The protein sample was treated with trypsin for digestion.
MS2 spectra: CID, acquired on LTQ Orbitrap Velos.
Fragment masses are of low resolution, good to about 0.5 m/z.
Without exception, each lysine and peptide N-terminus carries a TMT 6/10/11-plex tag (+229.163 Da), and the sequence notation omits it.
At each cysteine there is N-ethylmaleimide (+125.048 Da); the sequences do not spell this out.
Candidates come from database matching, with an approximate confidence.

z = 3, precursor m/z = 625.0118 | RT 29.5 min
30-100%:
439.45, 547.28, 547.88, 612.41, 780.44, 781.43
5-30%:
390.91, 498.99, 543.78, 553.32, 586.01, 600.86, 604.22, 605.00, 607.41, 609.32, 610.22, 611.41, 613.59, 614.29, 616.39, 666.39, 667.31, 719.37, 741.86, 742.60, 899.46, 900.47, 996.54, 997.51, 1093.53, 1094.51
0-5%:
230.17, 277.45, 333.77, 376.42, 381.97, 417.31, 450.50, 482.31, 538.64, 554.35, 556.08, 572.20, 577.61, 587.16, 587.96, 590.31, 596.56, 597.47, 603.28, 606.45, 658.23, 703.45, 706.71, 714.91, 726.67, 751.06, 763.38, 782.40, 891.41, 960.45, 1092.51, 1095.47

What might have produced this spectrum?
DHALNPPPVLETNAR [confident, 99%]

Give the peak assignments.
390.91,b5++
439.45,b6++
482.31,b2+
498.99,y9++
547.28,y10++
553.32,b3+
554.35,b3+ isotope
586.01,b9++
590.31,y5+
604.22,y11++
666.39,b4+
667.31,b4+ isotope
703.45,y6+
763.38,b5-NH3+
780.44,b5+
781.43,b5+ isotope
899.46,y8+
996.54,y9+
1093.53,y10+
1094.51,y10+ isotope